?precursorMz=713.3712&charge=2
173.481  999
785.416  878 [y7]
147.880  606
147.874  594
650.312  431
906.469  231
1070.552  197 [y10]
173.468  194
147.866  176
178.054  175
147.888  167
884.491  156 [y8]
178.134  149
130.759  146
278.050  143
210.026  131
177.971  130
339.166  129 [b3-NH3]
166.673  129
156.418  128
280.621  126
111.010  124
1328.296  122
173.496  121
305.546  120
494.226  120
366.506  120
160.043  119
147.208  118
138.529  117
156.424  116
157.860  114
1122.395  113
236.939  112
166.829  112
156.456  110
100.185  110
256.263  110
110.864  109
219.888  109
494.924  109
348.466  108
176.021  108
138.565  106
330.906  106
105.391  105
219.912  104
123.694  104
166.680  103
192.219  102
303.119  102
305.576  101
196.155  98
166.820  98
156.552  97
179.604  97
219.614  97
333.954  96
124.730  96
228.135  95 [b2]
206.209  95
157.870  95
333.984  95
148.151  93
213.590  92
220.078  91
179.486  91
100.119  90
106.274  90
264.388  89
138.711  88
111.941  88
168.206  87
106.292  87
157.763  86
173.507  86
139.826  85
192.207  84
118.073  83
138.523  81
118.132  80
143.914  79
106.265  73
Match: INQGEVPPLESSR
Match confidence: 0.90
Could also be: n/a
Molecular formula: C60H100N18O22
Monoisotopic mass: 1424.7260 Da
Precursor mass error: +1.3 ppm
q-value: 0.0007

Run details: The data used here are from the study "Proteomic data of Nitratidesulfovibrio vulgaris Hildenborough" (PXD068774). Material from Nitratidesulfovibrio vulgaris str. Hildenborough was analysed. Experimental condition: strain: Hildenborough DSM 644; material: whole cell pellet; treatment: no sulfamethoxazole; dose: 0 µM; medium: hydrogen, acetate, sulfate; time: day 31, late stationary phase; extract: tryptic digest of crude extract. The proteins underwent trypsin digestion. The peptide ions were fragmented by HCD; the mass spectrometer was Orbitrap Fusion.